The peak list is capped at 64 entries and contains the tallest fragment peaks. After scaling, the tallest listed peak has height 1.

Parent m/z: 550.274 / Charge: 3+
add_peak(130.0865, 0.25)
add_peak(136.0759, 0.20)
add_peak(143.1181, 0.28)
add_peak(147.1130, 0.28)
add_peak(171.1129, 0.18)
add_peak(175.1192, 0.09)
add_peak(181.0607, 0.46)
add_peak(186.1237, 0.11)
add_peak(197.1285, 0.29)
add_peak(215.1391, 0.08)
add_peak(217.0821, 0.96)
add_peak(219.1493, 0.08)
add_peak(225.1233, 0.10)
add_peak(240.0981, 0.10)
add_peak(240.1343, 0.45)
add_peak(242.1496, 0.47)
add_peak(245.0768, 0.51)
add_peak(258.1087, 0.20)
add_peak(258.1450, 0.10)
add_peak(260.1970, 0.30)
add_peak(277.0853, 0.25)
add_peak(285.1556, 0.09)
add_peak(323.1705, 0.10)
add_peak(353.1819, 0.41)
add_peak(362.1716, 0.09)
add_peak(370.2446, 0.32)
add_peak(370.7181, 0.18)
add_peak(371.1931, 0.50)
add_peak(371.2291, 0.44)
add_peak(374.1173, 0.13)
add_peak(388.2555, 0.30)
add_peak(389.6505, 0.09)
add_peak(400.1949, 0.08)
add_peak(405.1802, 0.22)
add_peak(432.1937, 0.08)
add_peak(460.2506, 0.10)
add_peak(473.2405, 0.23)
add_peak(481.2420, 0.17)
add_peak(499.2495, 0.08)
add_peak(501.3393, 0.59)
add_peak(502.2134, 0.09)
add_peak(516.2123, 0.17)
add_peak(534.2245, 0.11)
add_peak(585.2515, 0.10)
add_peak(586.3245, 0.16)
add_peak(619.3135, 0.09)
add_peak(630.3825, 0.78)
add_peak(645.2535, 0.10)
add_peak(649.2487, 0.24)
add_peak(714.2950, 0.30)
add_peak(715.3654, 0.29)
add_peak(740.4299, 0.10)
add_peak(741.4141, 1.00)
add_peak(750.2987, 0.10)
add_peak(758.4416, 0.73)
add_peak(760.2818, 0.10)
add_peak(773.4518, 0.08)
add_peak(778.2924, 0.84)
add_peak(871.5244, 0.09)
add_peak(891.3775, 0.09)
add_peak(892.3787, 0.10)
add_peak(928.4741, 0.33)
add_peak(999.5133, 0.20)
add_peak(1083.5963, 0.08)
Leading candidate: DEEKM(ox)ELQEIQLK - 0.50; alternatively DEEKM(ox)EIQEIQLK - 0.50
The sequence fits with Ile and with Leu.
Measured neutral mass: 1647.800 Da
Interpreted peaks for the first candidate:
741.4141 y6-NH3
217.0821 a2
778.2924 b6
630.3825 y5
758.4416 y6
501.3393 y4
245.0768 b2
371.1931 int(ELQ)
242.1496 int(LQ)
240.1343 int(EK-H2O)
371.2291 y3-NH3
353.1819 int(ELQ-H2O)
370.2446 y3-H2O
260.1970 y2
388.2555 y3
714.2950 b6-CH4SO
147.1130 y1
277.0853 int(M(ox)E)
130.0865 y1-NH3
649.2487 b5
405.1802 int(EKM(ox))
258.1087 int(QE)
370.7181 y6-H2O^2
374.1173 b3
534.2245 int(EEKM(ox))
258.1450 int(EK)
760.2818 b6-H2O
750.2987 a6
240.0981 int(QE-H2O)
892.3787 b7 isotope
740.4299 y6-H2O
585.2515 b5-CH4SO
389.6505 b6^2
871.5244 y7
502.2134 b4
891.3775 b7
499.2495 int(QEIQ)

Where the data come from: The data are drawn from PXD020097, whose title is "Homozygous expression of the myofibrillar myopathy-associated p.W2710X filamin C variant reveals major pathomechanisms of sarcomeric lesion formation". Sample: Mus musculus. Experimental condition: material: soleus muscle fiber sarcoplasm, laser-microdissected; extract: tryptic digest. Protein digestion was performed with trypsin. The instrument used was Q Exactive.